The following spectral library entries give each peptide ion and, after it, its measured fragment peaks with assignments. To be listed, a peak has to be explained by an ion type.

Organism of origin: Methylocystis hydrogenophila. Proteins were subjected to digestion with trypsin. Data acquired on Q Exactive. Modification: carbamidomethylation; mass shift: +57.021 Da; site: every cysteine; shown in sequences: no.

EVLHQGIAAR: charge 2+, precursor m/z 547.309
84.045|59 [immonium E-H2O];
86.097|473 [immonium L/I];
102.055|60 [a1];
110.072|731 [immonium H];
115.087|54 [internal-AA-CO];
143.082|56 [internal-AA];
158.091|100 [y1-NH3];
175.119|365 [y1];
201.123|508 [a2];
211.108|73 [b2-H2O];
223.155|100 [internal-LH-CO];
229.118|377 [b2];
246.157|57 [y2];
251.150|252 [internal-LH];
266.125|118 [internal-HQ];
317.193|110 [y3];
376.712|999 [y7^2];
379.212|56 [internal-LHQ];
433.254|569 [y8^2];
451.268|69 [a4];
461.250|106 [b4-H2O];
479.263|118 [b4];
482.788|74 [y9^2];
487.299|721 [y5];
538.304|692 [p-H2O^2];
598.333|112 [y6-NH3];
607.325|62 [b5];
615.357|880 [y6];
752.416|601 [y7];
865.497|198 [y8]
Probability: 99%

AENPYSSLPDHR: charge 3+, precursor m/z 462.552
102.055|280 [immonium E];
136.076|289 [immonium Y];
173.092|595 [a2];
175.119|368 [y1];
201.087|455 [b2];
262.632|252 [y4^2];
312.178|999 [y2];
315.130|85 [b3];
348.155|90 [internal-PYS];
357.845|64 [y9^3];
524.258|675 [y4];
536.261|111 [y9^2];
593.288|86 [y10^2];
637.347|103 [y5];
724.373|201 [y6];
811.403|510 [y7];
974.471|146 [y8]
Probability: 99%

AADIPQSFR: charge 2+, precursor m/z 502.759
70.066|96 [immonium P];
84.045|65 [immonium Q-NH3];
86.097|354 [immonium L/I];
88.040|41 [immonium D];
101.071|42 [immonium Q];
115.087|184 [a2];
120.081|54 [immonium F];
143.081|240 [b2];
175.119|77 [y1];
226.118|37 [internal-PQ];
258.108|659 [b3];
317.669|210 [y5^2];
322.187|49 [y2];
343.198|133 [a4];
371.193|24 [b4];
409.218|42 [y3];
537.277|43 [y4];
617.302|35 [y5-NH3];
634.330|999 [y5];
747.416|70 [y6];
862.440|167 [y7]
Probability: 99%